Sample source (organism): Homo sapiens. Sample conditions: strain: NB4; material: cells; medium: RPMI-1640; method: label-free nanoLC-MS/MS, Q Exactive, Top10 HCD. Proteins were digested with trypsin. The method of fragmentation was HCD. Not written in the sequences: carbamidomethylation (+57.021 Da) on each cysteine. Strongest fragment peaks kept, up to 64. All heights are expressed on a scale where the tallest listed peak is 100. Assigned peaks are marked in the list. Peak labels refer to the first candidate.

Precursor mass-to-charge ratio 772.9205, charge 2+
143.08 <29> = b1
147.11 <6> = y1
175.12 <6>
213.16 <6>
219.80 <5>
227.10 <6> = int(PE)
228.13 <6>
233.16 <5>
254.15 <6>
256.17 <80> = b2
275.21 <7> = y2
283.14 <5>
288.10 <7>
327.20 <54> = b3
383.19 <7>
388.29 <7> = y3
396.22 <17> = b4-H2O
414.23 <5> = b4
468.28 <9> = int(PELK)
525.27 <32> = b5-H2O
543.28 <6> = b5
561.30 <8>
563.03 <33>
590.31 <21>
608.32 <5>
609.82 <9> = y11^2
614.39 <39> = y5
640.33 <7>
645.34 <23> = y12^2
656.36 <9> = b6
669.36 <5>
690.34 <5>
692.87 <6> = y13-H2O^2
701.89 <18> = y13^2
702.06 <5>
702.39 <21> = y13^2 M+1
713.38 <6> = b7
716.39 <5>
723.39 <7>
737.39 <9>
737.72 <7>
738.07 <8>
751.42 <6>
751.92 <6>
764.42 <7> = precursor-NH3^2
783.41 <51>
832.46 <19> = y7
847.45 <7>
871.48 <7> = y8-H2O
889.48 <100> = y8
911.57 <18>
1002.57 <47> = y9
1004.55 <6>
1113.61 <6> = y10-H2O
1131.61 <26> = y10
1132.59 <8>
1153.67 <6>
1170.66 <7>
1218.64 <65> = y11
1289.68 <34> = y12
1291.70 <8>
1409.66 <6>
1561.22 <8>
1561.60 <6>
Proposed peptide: (+43.01)-VIASELGSMPELKK, probability 0.99
Mods: carbamylation on the N-terminus
Elemental formula: C67H117N17O22S
Mass error: -1.0 ppm
Explained intensity: 69%
Backbone bonds with an ion: 11 of 13
Protein match: Leucine--tRNA ligase, cytoplasmic (LARS1, Q9P2J5)
Protein positions: 971-984
Protein's organism: Homo sapiens